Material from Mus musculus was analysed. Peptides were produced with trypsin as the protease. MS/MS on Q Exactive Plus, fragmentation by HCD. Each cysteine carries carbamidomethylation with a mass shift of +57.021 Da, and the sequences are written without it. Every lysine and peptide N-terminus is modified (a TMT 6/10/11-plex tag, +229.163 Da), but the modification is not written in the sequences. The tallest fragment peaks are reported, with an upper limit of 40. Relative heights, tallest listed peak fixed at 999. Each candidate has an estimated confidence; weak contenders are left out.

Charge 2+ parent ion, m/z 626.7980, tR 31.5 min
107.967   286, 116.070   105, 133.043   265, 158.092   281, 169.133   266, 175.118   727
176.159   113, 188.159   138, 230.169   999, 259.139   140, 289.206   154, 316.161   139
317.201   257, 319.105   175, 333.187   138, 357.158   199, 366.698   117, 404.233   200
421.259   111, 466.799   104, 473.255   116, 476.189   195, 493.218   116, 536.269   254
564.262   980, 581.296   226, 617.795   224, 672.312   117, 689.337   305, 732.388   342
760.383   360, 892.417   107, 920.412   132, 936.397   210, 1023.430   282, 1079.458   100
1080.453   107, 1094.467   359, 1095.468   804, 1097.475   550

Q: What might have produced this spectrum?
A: SSCPVCGTR
Confidence: near certain

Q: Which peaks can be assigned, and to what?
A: 133.04 Imm-C(cam) | 158.09 y1-17 | 175.12 y1 | 230.17 whole tag | 259.14 y2-17 | 289.21 a1 | 316.16 y3-17 | 317.20 b1 | 319.11 int. CGT | 333.19 y3 | 357.16 int. CPV | 404.23 b2 | 476.19 y4-17 | 493.22 y4 | 536.27 a3 | 564.26 b3 | 617.80 prec-18(2+) | 672.31 y6-17 | 689.34 y6 | 732.39 a5 | 760.38 b5 | 892.42 a6 | 920.41 b6 | 936.40 y8

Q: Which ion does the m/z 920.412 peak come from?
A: You are looking at b6 at m/z 920.412, which corresponds to the first 6 residues (SSCPVC), charge 1+.

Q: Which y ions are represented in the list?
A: y1, y3, y4, y6 and y8.